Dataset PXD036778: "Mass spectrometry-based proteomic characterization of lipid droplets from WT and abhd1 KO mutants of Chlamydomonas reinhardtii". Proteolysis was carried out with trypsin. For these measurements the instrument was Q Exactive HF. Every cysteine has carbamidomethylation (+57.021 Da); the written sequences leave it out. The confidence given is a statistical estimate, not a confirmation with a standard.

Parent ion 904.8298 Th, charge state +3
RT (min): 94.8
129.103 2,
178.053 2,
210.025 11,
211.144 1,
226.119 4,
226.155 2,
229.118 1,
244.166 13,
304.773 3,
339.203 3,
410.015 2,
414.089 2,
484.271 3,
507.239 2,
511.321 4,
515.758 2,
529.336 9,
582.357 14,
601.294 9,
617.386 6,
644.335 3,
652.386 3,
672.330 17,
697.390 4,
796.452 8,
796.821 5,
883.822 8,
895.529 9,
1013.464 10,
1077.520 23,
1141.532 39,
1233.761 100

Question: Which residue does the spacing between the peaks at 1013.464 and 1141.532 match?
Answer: It works out to 128.068, which fits glutamine (Q) (residue mass 128.059).

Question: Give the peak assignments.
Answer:
129.103: y1-H2O
211.144: int(LP)
226.119: int(QP)
226.155: y2-H2O
229.118: b2
244.166: y2
339.203: int(PQL)
507.239: b9(2+)
511.321: y5
582.357: y6
601.294: b5
617.386: y12(2+)
644.335: a6
672.330: b6
697.390: y7
796.452: y8
895.529: y9
1013.464: b9
1141.532: b10
1233.761: y12

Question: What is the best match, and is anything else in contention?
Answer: VEDTRAPPM[+15.9949]QPQLPLKVVDAGPLPK (firm, 99%)

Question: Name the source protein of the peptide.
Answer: Phosphodiesterase (CHLRE_13g603000v5, A0A2K3D180), residues 457 to 481.

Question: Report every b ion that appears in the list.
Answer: b2, b5, b6, b9 and b10.